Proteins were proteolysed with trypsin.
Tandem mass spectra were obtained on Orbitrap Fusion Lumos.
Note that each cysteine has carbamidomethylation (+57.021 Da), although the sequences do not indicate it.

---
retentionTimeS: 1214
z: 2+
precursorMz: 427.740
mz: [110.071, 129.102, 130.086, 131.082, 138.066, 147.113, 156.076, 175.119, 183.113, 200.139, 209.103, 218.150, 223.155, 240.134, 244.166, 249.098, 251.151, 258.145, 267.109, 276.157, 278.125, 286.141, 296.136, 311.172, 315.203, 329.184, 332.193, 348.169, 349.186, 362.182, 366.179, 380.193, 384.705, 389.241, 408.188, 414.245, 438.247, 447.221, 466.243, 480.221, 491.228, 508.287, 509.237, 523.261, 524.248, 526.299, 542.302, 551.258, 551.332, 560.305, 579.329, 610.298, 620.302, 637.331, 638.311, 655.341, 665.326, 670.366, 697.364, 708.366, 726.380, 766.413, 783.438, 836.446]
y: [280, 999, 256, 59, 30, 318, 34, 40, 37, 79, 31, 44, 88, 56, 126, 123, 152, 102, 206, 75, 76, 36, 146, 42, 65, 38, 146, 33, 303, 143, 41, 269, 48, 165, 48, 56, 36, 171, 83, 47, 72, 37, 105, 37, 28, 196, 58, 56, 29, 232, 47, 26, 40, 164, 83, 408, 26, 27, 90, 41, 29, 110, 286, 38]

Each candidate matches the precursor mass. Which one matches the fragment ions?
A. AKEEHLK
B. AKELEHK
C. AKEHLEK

Answer: C
Matched b and y ion counts: 7 for A, 7 for B and 11 for C.

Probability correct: 0.99
Fragment annotation: y1 at 147.11, y2 at 276.16, y3 at 389.24, y4 at 526.30, y5 at 655.34, y6 at 783.44, b2 at 200.14, b3 at 329.18, b4 at 466.24, b5 at 579.33, b6 at 708.37, y1-H2O at 129.10, y1-NH3 at 130.09, y2-H2O at 258.15, y4-H2O at 508.29, y5-H2O at 637.33, y5-NH3 at 638.31, y6-NH3 at 766.41, b2-NH3 at 183.11, b3-H2O at 311.17, a4 at 438.25, a5 at 551.33, internal-EHL-H2O at 362.18, internal-EHL at 380.19, internal-EHLE at 509.24, Imm-H at 110.07